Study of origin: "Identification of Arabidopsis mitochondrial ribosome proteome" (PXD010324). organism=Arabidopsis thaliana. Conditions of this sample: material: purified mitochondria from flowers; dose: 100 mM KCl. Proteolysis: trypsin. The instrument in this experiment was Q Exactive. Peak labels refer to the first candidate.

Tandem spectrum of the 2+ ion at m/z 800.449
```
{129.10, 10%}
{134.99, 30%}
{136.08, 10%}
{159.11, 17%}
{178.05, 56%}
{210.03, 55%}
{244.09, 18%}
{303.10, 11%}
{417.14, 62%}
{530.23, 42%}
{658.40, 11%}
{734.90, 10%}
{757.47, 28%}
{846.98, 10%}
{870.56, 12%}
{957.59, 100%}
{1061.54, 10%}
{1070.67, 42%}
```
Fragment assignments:
mz,ion
658.40,y5
757.47,y6 +V
870.56,y7 +L
957.59,y8 +S
1070.67,y9 +I
303.10,b2 +(ac)-ME
417.14,b3 +N
530.23,b4 +L
244.09,int(EN)
Proposed peptide: (ac)-MENLISLVNKIQR, 0.99
PTMs: acetylation on the N-terminus
Molecular formula: C69H122N20O21S
Theoretical neutral mass: 1598.8814 Da
Matched intensity: 61%
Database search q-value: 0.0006